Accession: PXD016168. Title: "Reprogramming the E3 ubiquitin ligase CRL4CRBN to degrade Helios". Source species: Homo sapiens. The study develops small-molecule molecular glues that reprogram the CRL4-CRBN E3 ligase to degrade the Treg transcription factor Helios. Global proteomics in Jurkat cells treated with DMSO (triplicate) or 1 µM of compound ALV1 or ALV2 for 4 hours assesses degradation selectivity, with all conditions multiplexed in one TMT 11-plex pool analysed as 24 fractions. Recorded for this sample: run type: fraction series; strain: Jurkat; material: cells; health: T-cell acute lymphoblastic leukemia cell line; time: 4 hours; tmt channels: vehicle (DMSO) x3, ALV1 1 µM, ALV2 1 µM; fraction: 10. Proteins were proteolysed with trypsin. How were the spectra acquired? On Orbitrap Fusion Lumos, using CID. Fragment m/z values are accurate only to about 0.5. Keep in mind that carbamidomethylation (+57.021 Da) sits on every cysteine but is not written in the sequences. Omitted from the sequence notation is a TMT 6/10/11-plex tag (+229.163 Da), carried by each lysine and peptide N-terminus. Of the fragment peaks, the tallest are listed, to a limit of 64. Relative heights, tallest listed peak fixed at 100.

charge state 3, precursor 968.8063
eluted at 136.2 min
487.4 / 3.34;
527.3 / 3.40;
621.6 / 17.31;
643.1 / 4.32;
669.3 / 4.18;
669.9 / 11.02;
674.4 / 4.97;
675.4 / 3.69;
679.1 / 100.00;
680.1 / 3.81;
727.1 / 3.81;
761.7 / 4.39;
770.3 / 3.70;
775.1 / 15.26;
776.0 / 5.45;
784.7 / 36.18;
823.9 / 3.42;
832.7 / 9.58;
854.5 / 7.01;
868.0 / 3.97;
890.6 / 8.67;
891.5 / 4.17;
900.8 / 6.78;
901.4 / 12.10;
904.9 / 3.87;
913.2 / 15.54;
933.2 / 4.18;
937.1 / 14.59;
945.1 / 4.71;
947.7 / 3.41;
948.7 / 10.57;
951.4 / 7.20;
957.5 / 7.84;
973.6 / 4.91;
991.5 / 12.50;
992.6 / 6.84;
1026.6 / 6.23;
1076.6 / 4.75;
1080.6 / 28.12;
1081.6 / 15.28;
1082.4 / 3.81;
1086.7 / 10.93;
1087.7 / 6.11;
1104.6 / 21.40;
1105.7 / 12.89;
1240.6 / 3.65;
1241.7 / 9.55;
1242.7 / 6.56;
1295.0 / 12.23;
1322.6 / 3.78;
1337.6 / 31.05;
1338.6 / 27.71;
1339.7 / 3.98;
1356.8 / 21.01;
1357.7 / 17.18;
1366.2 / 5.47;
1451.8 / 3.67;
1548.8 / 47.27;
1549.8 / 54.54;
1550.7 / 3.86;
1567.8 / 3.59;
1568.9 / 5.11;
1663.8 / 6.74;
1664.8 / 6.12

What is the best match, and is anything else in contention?
SPLFSETIHDPNPCPESSASFLSR
Confidence in the match: 99%

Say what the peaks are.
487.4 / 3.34 [unassigned];
527.3 / 3.40 [b3];
621.6 / 17.31 [b9++];
643.1 / 4.32 [unassigned];
669.3 / 4.18 [y12++];
669.9 / 11.02 [unassigned];
674.4 / 4.97 [b4];
675.4 / 3.69 [unassigned];
679.1 / 100.00 [b10++];
680.1 / 3.81 [unassigned];
727.1 / 3.81 [unassigned];
761.7 / 4.39 [unassigned];
770.3 / 3.70 [unassigned];
775.1 / 15.26 [y14++];
776.0 / 5.45 [unassigned];
784.7 / 36.18 [b12++];
823.9 / 3.42 [unassigned];
832.7 / 9.58 [y15++];
854.5 / 7.01 [y8];
868.0 / 3.97 [unassigned];
890.6 / 8.67 [b6];
891.5 / 4.17 [b6 13C];
900.8 / 6.78 [unassigned];
901.4 / 12.10 [unassigned];
904.9 / 3.87 [unassigned];
913.2 / 15.54 [b14++];
933.2 / 4.18 [unassigned];
937.1 / 14.59 [unassigned];
945.1 / 4.71 [unassigned];
947.7 / 3.41 [unassigned];
948.7 / 10.57 [unassigned];
951.4 / 7.20 [unassigned];
957.5 / 7.84 [y17++];
973.6 / 4.91 [b7-H2O];
991.5 / 12.50 [b7];
992.6 / 6.84 [b7 13C];
1026.6 / 6.23 [unassigned];
1076.6 / 4.75 [unassigned];
1080.6 / 28.12 [y10];
1081.6 / 15.28 [y10 13C];
1082.4 / 3.81 [unassigned];
1086.7 / 10.93 [b8-H2O];
1087.7 / 6.11 [b8-H2O 13C];
1104.6 / 21.40 [b8];
1105.7 / 12.89 [b8 13C];
1240.6 / 3.65 [y11];
1241.7 / 9.55 [b9];
1242.7 / 6.56 [b9 13C];
1295.0 / 12.23 [y23++];
1322.6 / 3.78 [unassigned];
1337.6 / 31.05 [y12];
1338.6 / 27.71 [y12 13C];
1339.7 / 3.98 [unassigned];
1356.8 / 21.01 [b10 or b23-H2O++];
1357.7 / 17.18 [unassigned];
1366.2 / 5.47 [unassigned];
1451.8 / 3.67 [y13];
1548.8 / 47.27 [y14];
1549.8 / 54.54 [b12-H2O];
1550.7 / 3.86 [b12-H2O 13C];
1567.8 / 3.59 [b12];
1568.9 / 5.11 [unassigned];
1663.8 / 6.74 [y15];
1664.8 / 6.12 [unassigned]